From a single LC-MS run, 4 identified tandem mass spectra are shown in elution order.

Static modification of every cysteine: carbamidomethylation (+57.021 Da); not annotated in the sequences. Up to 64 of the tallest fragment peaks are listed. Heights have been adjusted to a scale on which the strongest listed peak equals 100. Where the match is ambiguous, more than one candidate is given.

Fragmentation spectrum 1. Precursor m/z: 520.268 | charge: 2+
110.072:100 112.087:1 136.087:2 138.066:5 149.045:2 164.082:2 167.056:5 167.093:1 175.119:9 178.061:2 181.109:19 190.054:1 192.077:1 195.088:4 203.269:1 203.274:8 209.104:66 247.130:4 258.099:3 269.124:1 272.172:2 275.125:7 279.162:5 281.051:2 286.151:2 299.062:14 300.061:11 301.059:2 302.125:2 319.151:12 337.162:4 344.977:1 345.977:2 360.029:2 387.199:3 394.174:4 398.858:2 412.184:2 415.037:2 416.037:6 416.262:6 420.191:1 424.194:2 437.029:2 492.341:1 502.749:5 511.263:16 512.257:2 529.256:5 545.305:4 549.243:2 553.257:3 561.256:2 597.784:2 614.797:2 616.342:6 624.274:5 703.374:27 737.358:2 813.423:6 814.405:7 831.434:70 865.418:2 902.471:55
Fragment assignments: {"110.07": "imm(H)", "112.09": "imm(R-NH3)", "175.12": "y1", "181.11": "a2", "209.10": "b2", "286.15": "y2-NH3", "319.15": "b3-H2O", "337.16": "b3", "416.26": "y3", "424.19": "b4", "511.26": "prec-H2O 2+", "545.31": "y4", "616.34": "y5", "624.27": "b6", "703.37": "y6", "737.36": "b7", "813.42": "y7-H2O", "814.41": "y7-NH3", "831.43": "y7", "865.42": "b8", "902.47": "y8"}
First choice: HAQSAELQR
Probability: 99%
Not ruled out: none
PTMs: none | Monoisotopic mass: 1038.5207 Da | Cleavages seen: 8 of 8

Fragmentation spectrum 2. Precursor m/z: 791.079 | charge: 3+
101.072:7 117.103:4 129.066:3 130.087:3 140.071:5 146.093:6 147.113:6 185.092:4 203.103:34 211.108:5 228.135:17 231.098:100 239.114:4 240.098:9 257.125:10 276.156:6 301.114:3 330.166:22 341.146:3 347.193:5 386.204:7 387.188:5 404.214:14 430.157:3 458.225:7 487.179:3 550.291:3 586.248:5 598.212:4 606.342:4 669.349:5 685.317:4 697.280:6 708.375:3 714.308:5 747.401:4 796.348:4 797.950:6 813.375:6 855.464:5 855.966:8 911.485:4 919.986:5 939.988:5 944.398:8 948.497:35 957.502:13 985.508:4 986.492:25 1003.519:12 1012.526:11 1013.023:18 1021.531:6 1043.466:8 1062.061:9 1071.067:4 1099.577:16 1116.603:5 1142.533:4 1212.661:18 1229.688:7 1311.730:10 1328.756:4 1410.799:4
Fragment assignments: {"101.07": "imm(Q)", "203.10": "a2", "228.14": "internal VQ", "231.10": "b2", "301.11": "internal DGQ", "330.17": "b3", "386.20": "internal KQE", "430.16": "internal QGED", "458.23": "b4", "550.29": "y9-NH3 2+", "606.34": "y10-H2O 2+", "797.95": "y14-H2O 2+", "855.46": "y15-H2O 2+", "855.97": "y15-H2O 2+ isotope", "919.99": "y16-H2O 2+", "944.40": "b9", "948.50": "y17-H2O 2+", "957.50": "y17 2+", "985.51": "y8-H2O", "986.49": "y8-NH3", "1003.52": "y8", "1012.53": "y18-H2O 2+", "1013.02": "y18-NH3 2+", "1021.53": "y18 2+", "1043.47": "b10", "1062.06": "y19-H2O 2+", "1071.07": "y19 2+", "1099.58": "y9-NH3", "1116.60": "y9", "1142.53": "b11", "1212.66": "y10-NH3", "1229.69": "y10", "1311.73": "y11-NH3", "1328.76": "y11", "1410.80": "y12-NH3"}
First choice: TEVQGEDGQVVLIKQEKDREA
Probability: 90%
Not ruled out: none
PTMs: none | Monoisotopic mass: 2370.2027 Da | Cleavages seen: 8 of 20

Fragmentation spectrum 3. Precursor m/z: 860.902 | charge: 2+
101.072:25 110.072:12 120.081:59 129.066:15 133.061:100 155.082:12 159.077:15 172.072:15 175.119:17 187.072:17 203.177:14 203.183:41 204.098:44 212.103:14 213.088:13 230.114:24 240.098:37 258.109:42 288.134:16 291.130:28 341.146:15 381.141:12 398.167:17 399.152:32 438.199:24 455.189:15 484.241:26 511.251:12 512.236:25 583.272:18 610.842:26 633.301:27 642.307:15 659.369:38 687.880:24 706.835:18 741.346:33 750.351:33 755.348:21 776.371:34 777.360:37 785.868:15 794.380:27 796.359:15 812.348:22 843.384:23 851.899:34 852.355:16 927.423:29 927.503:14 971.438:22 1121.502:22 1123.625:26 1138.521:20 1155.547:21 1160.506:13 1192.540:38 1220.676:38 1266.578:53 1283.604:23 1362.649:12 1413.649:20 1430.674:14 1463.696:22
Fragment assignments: {"101.07": "a1", "110.07": "imm(H)", "120.08": "imm(F)", "129.07": "internal AG", "133.06": "y1", "159.08": "internal TG", "187.07": "y2-NH3", "204.10": "y2", "230.11": "a2", "240.10": "b2-H2O", "258.11": "b2", "291.13": "y3", "341.15": "b3-H2O", "398.17": "b4-H2O", "399.15": "b4-NH3", "438.20": "y4", "511.25": "b5-H2O", "512.24": "b5-NH3", "583.27": "b6-NH3", "633.30": "b12-H2O 2+", "642.31": "b12 2+", "706.84": "b13-H2O 2+", "750.35": "b14-H2O 2+", "776.37": "b8-H2O", "777.36": "b8-NH3", "785.87": "b15-H2O 2+", "794.38": "b8", "851.90": "prec-H2O 2+", "927.42": "y8", "1121.50": "y10", "1138.52": "b11-NH3", "1155.55": "b11", "1192.54": "y11", "1266.58": "b12-NH3", "1283.60": "b12", "1362.65": "y13", "1413.65": "b13-NH3", "1430.67": "b13", "1463.70": "y14"}
First choice: QETGIAGHPTYQFSAN
Probability: 99%
Not ruled out: none
PTMs: none | Monoisotopic mass: 1719.7853 Da | Cleavages seen: 10 of 15

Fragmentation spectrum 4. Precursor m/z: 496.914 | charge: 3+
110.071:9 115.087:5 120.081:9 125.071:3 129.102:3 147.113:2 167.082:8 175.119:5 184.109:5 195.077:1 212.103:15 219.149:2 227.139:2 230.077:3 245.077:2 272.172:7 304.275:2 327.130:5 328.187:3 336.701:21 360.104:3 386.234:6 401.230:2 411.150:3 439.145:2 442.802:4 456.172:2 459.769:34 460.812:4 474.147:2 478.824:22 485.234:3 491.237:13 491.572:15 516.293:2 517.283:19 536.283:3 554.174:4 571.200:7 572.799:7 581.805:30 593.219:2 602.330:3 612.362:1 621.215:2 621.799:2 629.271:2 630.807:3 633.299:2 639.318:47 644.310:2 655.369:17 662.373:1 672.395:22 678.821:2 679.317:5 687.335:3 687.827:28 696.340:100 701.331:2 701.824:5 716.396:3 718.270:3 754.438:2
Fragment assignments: {"120.08": "imm(F)", "175.12": "y1", "184.11": "a2", "195.08": "b2-NH3", "212.10": "b2", "230.08": "internal ND", "245.08": "internal DE", "272.17": "y2", "327.13": "b3", "328.19": "y5-NH3 2+", "336.70": "y5 2+", "360.10": "internal DED", "386.23": "y6 2+", "401.23": "internal PFR", "439.15": "b4-NH3", "456.17": "b4", "459.77": "y7 2+", "474.15": "internal NDED", "491.24": "prec-NH3 3+", "491.57": "prec-NH3 3+ isotope", "517.28": "y8 2+", "554.17": "b5-NH3", "571.20": "b5", "572.80": "y9-H2O 2+", "581.81": "y9 2+", "630.81": "y10-NH3 2+", "639.32": "y10 2+", "655.37": "y5-NH3", "672.40": "y5", "687.34": "y11-H2O 2+", "687.83": "y11-NH3 2+", "696.34": "y11 2+", "718.27": "b6", "754.44": "y6-NH3"}
First choice: PNDEDFVPFRPR
Probability: 99%
Not ruled out: none
PTMs: none | Monoisotopic mass: 1487.7157 Da | Cleavages seen: 9 of 11

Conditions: Source species: Homo sapiens. Precursors were fragmented using HCD.